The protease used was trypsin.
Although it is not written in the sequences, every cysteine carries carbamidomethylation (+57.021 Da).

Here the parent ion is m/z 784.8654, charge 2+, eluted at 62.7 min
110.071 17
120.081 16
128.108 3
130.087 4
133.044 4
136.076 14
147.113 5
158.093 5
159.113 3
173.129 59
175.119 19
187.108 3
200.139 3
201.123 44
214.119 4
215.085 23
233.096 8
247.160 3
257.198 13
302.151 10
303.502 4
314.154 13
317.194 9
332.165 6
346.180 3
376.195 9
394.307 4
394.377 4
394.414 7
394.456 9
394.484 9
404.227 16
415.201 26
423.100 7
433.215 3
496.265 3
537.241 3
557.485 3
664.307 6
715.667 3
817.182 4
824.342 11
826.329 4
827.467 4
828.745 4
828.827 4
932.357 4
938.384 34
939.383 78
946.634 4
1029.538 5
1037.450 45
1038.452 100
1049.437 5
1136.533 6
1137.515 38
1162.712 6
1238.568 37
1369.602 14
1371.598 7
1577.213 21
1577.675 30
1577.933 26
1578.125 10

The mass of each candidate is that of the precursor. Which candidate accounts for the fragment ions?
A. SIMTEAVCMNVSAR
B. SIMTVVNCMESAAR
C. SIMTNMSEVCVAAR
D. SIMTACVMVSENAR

SIMTVVNCMESAAR, labeled B.

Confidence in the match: 99%
What each peak is: 173.129 a2, 1037.450 y9, 201.123 b2, 938.384 y8, 415.201 b4-18, 175.119 y1, 404.227 y4, 314.154 b3-18, 824.342 y7, 317.194 y3, 332.165 b3, 664.307 y6, 1136.533 y10, 158.093 y1-17, 133.044 immonium C(cam), 433.215 b4, 346.180 int. IMT